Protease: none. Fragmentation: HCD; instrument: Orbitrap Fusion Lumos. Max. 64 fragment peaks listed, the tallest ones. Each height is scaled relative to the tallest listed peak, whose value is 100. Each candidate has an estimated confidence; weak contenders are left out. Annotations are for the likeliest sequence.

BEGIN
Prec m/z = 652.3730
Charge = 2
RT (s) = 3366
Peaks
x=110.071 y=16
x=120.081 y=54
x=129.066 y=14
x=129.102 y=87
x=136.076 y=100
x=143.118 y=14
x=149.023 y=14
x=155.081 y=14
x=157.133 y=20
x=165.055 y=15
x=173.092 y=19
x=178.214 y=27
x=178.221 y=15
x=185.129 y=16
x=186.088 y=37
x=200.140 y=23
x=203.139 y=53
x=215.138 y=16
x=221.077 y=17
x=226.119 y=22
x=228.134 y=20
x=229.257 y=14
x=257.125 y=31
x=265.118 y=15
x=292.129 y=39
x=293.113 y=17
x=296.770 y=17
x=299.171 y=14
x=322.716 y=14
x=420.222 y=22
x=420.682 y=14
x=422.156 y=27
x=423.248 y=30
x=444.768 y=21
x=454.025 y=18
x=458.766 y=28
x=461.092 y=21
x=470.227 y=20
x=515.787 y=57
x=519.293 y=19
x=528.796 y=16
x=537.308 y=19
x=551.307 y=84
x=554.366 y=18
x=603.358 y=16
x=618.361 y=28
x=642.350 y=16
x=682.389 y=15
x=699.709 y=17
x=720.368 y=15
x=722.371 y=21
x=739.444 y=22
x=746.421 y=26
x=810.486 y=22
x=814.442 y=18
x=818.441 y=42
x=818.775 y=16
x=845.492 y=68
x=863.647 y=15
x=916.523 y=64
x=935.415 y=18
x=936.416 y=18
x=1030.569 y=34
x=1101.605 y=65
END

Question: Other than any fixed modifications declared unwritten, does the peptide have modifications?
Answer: None to report.

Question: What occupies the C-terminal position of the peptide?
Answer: Alanine (A)

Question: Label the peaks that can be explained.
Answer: 203.139 -> y2, 292.129 -> b2, 420.222 -> b3, 519.293 -> b4, 618.361 -> b5, 746.421 -> b7, 845.492 -> b8, 423.248 -> b8 2+, 916.523 -> b9, 458.766 -> b9 2+, 1030.569 -> b10, 515.787 -> b10 2+, 1101.605 -> b11, 551.307 -> b11 2+, 185.129 -> y2-H2O, 129.066 -> internal AG, 186.088 -> internal AN, 228.134 -> internal VAG, 257.125 -> internal ANA, 299.171 -> internal NAL, 136.076 -> imm Y

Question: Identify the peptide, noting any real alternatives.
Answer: YQKVVAGVANALA
Assignment confidence: near certain
Alternatives: -

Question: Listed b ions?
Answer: b2, b3, b4, b5, b7, b8, b9, b10 and b11.

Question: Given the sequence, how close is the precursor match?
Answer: We calculate m/z 652.3721, so the error is +1.4 ppm.